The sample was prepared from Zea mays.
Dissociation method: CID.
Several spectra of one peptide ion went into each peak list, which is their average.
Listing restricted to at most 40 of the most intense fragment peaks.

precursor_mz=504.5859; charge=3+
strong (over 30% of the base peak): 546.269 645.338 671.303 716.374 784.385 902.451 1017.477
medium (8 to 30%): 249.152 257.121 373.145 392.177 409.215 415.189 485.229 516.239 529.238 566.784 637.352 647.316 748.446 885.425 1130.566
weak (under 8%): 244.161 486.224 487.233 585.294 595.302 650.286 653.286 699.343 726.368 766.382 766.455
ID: AFYLDWAVHSFR
Chance of being right: 99%
Modified residues: none
Monoisotopic mass: 1510.7357 Da
Explained intensity: 67%
Ions assigned:
- internal DWA, 373.145
- internal YLD, 392.177
- y3, 409.215
- internal LDW, 415.189
- internal LDWA, 486.224
- y4, 546.269
- y5, 645.338
- y10²⁺, 647.316
- y6-NH3, 699.343
- y6, 716.374
- y7-NH3, 885.425
- y7, 902.451
- y8, 1017.477
- y9, 1130.566